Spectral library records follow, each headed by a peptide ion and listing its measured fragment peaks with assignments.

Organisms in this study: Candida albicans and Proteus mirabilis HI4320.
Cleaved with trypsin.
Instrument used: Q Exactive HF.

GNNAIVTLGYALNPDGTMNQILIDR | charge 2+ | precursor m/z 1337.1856
158.0929 : 12% y1-NH3
172.0721 : 14% b2
175.1190 : 81% y1
186.0873 : 10% internal NA
258.1200 : 10% a3
269.0876 : 12% b3-NH3
286.1139 : 38% b3
290.1458 : 30% y2
295.1038 : 9%
299.1712 : 18% internal NAI
300.1299 : 15% internal NNA
312.1297 : 17%
329.1569 : 22% a4
340.1241 : 31% b4-NH3
357.1514 : 90% b4
403.2318 : 22% y3
408.1867 : 33%
411.1998 : 11%
422.1675 : 9%
425.2142 : 40%
436.1823 : 33%
439.1926 : 12%
442.2413 : 14% a5
453.2085 : 30% b5-NH3
456.2179 : 10%
470.2352 : 31% b5
488.2487 : 9%
516.3149 : 39% y4
524.2853 : 12%
535.2541 : 12%
536.2481 : 26%
537.2433 : 10%
538.3071 : 10%
552.2821 : 13% b6-NH3
553.2756 : 28%
554.2686 : 15%
569.3054 : 11% b6
571.2880 : 8%
629.3967 : 16% y5
653.3329 : 11% b7-NH3
666.3566 : 9%
670.3524 : 11% b7
871.5007 : 12% y7
1002.5529 : 9% y8
1003.5393 : 8%
1160.6100 : 100% y10
1372.6888 : 79% y12
1373.6914 : 88% y12 isotope
1470.7042 : 10%
1486.7335 : 29% y13
1487.7339 : 41% y13 isotope
1599.8073 : 20% y14
1600.8167 : 32% y14 isotope
1670.8491 : 19% y15
1671.8593 : 28% y15 isotope
1833.9417 : 10% y16
1834.9102 : 15%
1890.9700 : 25%
1891.9382 : 61%
1893.8988 : 12%
2005.0199 : 14%
2106.0632 : 31%
2205.1809 : 17%
2206.1187 : 13%
Confidence: 98%

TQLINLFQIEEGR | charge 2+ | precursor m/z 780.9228
120.0814 : 21% immonium F
121.8024 : 5%
129.0660 : 8%
129.1024 : 19%
136.0758 : 21%
143.1195 : 7%
147.1129 : 6%
158.0931 : 9% y1-NH3
162.0914 : 23%
169.1340 : 6%
173.1288 : 7%
175.1191 : 18% y1
178.0487 : 8%
183.1494 : 8%
185.1650 : 7%
195.0765 : 25%
196.9417 : 7%
199.1808 : 9% internal LI-CO
201.1234 : 7%
204.1351 : 6%
211.1441 : 8%
213.0858 : 7% b2-NH3
225.1225 : 6%
227.1774 : 7% internal LI
228.1352 : 8% internal IN
230.1133 : 100% b2
230.1372 : 8%
232.1406 : 23% y2
242.1495 : 7% internal QL
268.1153 : 7%
275.1750 : 19%
302.8036 : 14%
302.8428 : 10%
309.1195 : 13%
330.1813 : 6%
341.2202 : 8% internal LIN
343.1984 : 31% b3
360.1916 : 9%
361.1830 : 13% y3
484.3254 : 16%
490.2241 : 10% y4
603.3082 : 13% y5
717.3636 : 14%
731.3637 : 14% y6
845.3948 : 6%
846.3693 : 6%
852.8585 : 6%
878.4443 : 31% y7
879.4288 : 13%
923.5323 : 7%
991.5178 : 14% y8
1067.5380 : 7%
1068.5132 : 8%
1105.5634 : 49% y9
1218.6436 : 22% y10
1331.7080 : 15%
1332.7299 : 8%
1477.4919 : 6%
Confidence: 99%

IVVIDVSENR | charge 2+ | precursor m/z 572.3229
120.0810 : 19%
129.1025 : 17%
130.0654 : 3%
130.0862 : 9%
133.0433 : 3%
136.0759 : 10%
141.1017 : 4%
143.1178 : 19%
147.1126 : 10%
155.0815 : 5%
158.0920 : 9% y1-NH3
169.0973 : 4% internal VS-H2O
169.1334 : 6%
171.1122 : 11%
171.1495 : 4% internal VV-CO
175.1193 : 36% y1
180.1020 : 19%
183.1129 : 4%
183.1497 : 3%
185.1648 : 100% a2
187.0891 : 4%
187.1074 : 4% internal VS
197.1283 : 6%
199.1444 : 4% internal VV
200.1030 : 7%
201.1233 : 6% internal ID-CO
204.1351 : 4%
213.1597 : 75% b2
215.0846 : 4%
216.4765 : 5%
219.1165 : 4%
229.1184 : 6% internal ID
232.1114 : 12%
257.1609 : 10%
260.1959 : 5%
261.1268 : 3%
271.1764 : 10%
272.1355 : 8% y2-NH3
284.1966 : 8%
289.1621 : 19% y2
299.1723 : 12%
312.2290 : 10% b3
322.1880 : 3%
328.1870 : 13% internal VID
459.2560 : 9%
474.2550 : 6%
488.2131 : 6% y4-NH3
505.2359 : 13% y4
538.2941 : 4%
555.3283 : 5%
556.3084 : 17%
595.3173 : 4%
604.3053 : 50% y5
613.3308 : 16%
647.3504 : 6%
686.3922 : 4%
712.3995 : 7%
719.3301 : 45% y6
775.4122 : 6%
832.4163 : 32% y7
846.4433 : 6%
931.4847 : 44% y8
1030.5355 : 5%
1031.5547 : 4%
Confidence: 99%

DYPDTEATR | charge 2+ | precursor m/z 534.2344
120.0811 : 9%
129.1025 : 28%
130.0862 : 13%
133.0610 : 5%
135.0680 : 6%
136.0621 : 18%
136.0760 : 52% immonium Y
136.0868 : 4%
138.0662 : 5%
141.1021 : 4%
146.0605 : 14%
147.1127 : 19%
152.0571 : 21%
155.1179 : 15%
158.0926 : 8% y1-NH3
160.0763 : 4%
175.1190 : 19% y1
181.1084 : 6%
185.0920 : 20% internal PD-CO
187.0712 : 4%
188.0712 : 12%
191.0822 : 10%
201.1230 : 15%
203.0667 : 5%
203.1215 : 9%
206.0824 : 12%
209.1040 : 7%
212.1023 : 5%
213.0872 : 23% internal PD
214.1185 : 7%
217.0825 : 6% internal DT
228.1129 : 9%
229.1197 : 5%
230.1149 : 4% y4-NH3^2+
230.1494 : 7%
232.1299 : 5%
233.0927 : 9%
235.1183 : 4%
248.1599 : 21%
251.1026 : 100% a2
251.1482 : 4%
259.1405 : 7% y2-NH3
273.1345 : 26%
283.1436 : 6%
296.1256 : 4% internal PDT-H2O
301.1290 : 21%
314.1355 : 6% internal PDT
334.1399 : 6%
345.2138 : 4%
347.2034 : 22% y3
363.1855 : 4%
418.1622 : 4%
422.2099 : 4%
430.1872 : 10%
434.2213 : 5%
476.2459 : 14% y4
492.2946 : 7%
577.2945 : 75% y5
625.3292 : 5%
674.3080 : 8% y6-H2O
692.3202 : 64% y6
692.4482 : 5%
789.3732 : 57% y7
837.4340 : 4%
Confidence: 99%

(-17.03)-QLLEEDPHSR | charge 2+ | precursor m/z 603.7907
120.0812 : 18%
128.1074 : 6%
129.1024 : 39%
130.0862 : 18%
133.0429 : 8%
136.0757 : 22%
141.0660 : 13%
141.1021 : 8%
143.0815 : 18%
147.1127 : 24%
154.0498 : 11%
155.1179 : 23%
158.0922 : 13% y1-NH3
159.0768 : 7%
169.1334 : 15%
171.0765 : 8%
173.1280 : 28%
175.1190 : 42% y1
183.1128 : 39%
185.0916 : 6%
186.0873 : 8%
187.0716 : 12%
193.0971 : 6%
197.1279 : 17% a2
200.1394 : 28%
201.1234 : 20%
204.1341 : 8%
211.1071 : 16%
215.1392 : 10%
229.1169 : 14%
235.1192 : 14%
243.1343 : 12%
244.0943 : 8%
246.1557 : 14%
246.1817 : 6%
262.1508 : 12% y2
271.1758 : 6%
282.1824 : 12%
301.1870 : 18%
302.8186 : 8%
307.1432 : 23%
338.2076 : 7% b3
343.1626 : 6%
358.1627 : 9%
397.1723 : 18%
399.2097 : 8% y3
402.2001 : 8%
466.1978 : 6%
472.2500 : 6%
474.2667 : 8%
479.2391 : 8% y4-NH3
496.2618 : 100% y4
636.2988 : 9%
661.3475 : 12%
673.3528 : 7%
731.3827 : 7%
732.3865 : 12%
740.3335 : 11% y6
744.3943 : 7%
799.3558 : 11%
808.3784 : 8% b7
869.3708 : 8% y7
904.4395 : 7%
971.4059 : 9%
Confidence: 99%

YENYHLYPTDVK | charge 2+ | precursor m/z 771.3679
120.0813 : 13%
122.0711 : 10%
129.1026 : 100% y1-H2O
130.0866 : 68% y1-NH3
133.0602 : 9%
136.0759 : 88% immonium Y
147.1129 : 100% y1
169.1341 : 15%
171.1128 : 8% internal PT-CO
175.1192 : 13%
181.0974 : 8% internal PT-H2O
185.1290 : 15%
187.1081 : 8%
197.1291 : 8%
199.1073 : 10% internal PT
200.1403 : 7%
201.1223 : 7%
213.1598 : 11%
218.1504 : 13%
223.1565 : 11% internal HL-CO
228.1140 : 16%
228.1700 : 14% y2-H2O
244.0940 : 16% internal EN
246.1814 : 78% y2
250.1185 : 18%
251.1510 : 20% internal HL
265.1183 : 39% a2
276.0676 : 7%
293.1128 : 45% b2
296.1251 : 14% internal PTD-H2O
301.1291 : 11% internal YH
314.1348 : 46% internal PTD
342.2036 : 16%
361.2113 : 8% y3
385.2094 : 13%
396.2041 : 27%
407.1559 : 34% b3
409.2177 : 9%
413.1961 : 16%
414.2126 : 26% internal YHL
415.1692 : 15% internal NYH
462.2536 : 9% y4
477.1970 : 10% internal YPTD
527.1929 : 7%
528.2554 : 16% internal NYHL
542.2220 : 9%
544.2189 : 9%
559.3089 : 61% y5
570.2350 : 8%
639.2919 : 8%
657.3025 : 11%
662.2531 : 7%
679.2853 : 37% a5
691.3270 : 8%
707.2745 : 32% b5
708.2886 : 8%
722.3642 : 30% y6
792.3647 : 14% a6
803.3447 : 9% b6-NH3
820.3615 : 42% b6
835.4520 : 17% y7
983.4153 : 19% b7
984.4316 : 17%
1133.5809 : 16%
Confidence: 99%